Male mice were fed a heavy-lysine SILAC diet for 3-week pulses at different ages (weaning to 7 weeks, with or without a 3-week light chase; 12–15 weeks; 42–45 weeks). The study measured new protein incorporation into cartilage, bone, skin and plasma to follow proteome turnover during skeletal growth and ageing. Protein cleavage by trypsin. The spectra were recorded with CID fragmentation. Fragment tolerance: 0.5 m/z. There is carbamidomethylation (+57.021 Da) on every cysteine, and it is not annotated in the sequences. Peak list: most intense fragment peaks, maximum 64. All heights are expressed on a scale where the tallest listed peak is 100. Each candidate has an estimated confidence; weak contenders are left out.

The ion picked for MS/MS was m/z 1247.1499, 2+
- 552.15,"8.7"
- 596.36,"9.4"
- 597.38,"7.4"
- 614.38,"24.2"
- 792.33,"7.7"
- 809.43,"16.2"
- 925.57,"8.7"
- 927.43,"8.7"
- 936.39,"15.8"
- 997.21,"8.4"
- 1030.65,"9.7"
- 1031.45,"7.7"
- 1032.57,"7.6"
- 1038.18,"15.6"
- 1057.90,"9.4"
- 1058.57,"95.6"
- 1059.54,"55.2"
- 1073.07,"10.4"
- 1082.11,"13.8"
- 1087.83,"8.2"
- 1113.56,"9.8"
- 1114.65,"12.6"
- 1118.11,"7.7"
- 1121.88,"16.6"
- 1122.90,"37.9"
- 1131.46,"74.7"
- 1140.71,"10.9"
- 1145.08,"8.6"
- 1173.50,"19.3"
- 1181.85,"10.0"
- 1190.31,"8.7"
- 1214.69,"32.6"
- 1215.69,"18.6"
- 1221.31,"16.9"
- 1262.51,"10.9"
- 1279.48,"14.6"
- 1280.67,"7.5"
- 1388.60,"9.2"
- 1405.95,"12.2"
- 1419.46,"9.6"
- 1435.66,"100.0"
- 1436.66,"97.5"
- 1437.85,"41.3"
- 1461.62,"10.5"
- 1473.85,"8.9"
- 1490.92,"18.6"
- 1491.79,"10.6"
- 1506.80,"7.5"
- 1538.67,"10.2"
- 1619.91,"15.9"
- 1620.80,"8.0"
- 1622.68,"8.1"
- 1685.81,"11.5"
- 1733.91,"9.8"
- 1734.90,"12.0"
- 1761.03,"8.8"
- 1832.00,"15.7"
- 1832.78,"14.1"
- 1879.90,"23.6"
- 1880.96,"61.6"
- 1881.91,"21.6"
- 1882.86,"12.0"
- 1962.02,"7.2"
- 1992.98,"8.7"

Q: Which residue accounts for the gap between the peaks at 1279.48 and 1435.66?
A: The gap comes to 156.18. The residue that fits is arginine (R), residue mass 156.10.

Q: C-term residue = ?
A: Leucine or isoleucine, i.e. L/I.

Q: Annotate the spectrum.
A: 596.36 -> b6-H2O, 614.38 -> b6, 997.21 -> y17++, 1038.18 -> b18++, 1058.57 -> y10, 1059.54 -> y10 isotope, 1131.46 -> b20++, 1190.31 -> y21++, 1214.69 -> y11, 1215.69 -> y11 isotope, 1262.51 -> b11-NH3, 1279.48 -> b11, 1280.67 -> b11 isotope, 1435.66 -> b12, 1436.66 -> b12 isotope, 1473.85 -> y13-NH3, 1490.92 -> y13, 1491.79 -> y13 isotope, 1619.91 -> y14 or b14, 1832.00 -> b16, 1879.90 -> y16, 1992.98 -> y17

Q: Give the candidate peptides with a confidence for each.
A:
#1 NASLDLPYEYLRPSLVENSVTI [secure]

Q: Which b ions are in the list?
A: b6, b11, b12, b16, b18 and b20.

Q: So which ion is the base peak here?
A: Peak m/z 1435.66 -> b12: the first 12 residues (NASLDLPYEYLR), charge 1+.

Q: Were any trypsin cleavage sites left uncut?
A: None were missed.